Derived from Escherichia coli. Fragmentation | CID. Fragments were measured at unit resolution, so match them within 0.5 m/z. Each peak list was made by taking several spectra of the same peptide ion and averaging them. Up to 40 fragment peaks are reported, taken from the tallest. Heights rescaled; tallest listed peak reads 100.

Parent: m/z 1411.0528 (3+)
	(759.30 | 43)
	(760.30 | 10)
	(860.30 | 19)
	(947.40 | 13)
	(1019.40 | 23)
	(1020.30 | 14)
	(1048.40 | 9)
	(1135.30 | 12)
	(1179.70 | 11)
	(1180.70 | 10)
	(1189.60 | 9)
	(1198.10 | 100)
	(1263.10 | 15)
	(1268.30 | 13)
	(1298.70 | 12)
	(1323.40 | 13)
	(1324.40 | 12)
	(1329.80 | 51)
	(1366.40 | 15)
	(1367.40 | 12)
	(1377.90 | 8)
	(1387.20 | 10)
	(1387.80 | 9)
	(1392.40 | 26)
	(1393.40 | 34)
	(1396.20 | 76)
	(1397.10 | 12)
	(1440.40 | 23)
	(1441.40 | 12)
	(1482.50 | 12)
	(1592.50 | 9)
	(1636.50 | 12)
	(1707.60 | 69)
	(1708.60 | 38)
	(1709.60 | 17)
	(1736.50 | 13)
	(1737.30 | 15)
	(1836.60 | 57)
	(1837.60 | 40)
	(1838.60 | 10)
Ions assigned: 759.30 = y6, 860.30 = y7 +T, 947.40 = y8 +S, 1048.40 = y9 +T, 1135.30 = y10 +S, 1323.40 = y12 +ST, 1707.60 = y16, 1836.60 = y17 +E, 1396.20 = y27^2+, 1482.50 = y29^2+ +TA, 1329.80 = y39^3+, 1268.30 = b12, 1440.40 = b14 +TA, 1636.50 = b16 +PV, 1263.10 = b25^2+, 1736.50 = b35^2+, 1392.40 = y13-H2O, 1393.40 = y13-NH3, 1387.20 = y27-H2O^2+, 1198.10 = b24^2+ or y23^2+, 1592.50 = y15-H2O or b32^2+, 760.30 = y6 isotope, 1324.40 = y12 isotope, 1441.40 = b14 isotope, 1708.60 = y16 isotope, 1837.60 = y17 isotope
Possible peptides:
  MLPNNKPTATTVTAPVTVPTASTTEPTVSSTSTSTPISTWR (highly likely)
Mods: none
Formula: C182H300N48O65S
Theoretical neutral mass: 4230.1366 Da
Matched intensity: 81%
Cleavages seen: 12 of 40
From protein: Murein hydrolase activator NlpD (nlpD, P0ADA3)
Protein positions: 221-261
Organism: Escherichia coli
Order not shown by the fragments: M1-L2, P3-V12, T13-A14, P15-V16, T17-T24, P26-S29, S30-T31, P36-R41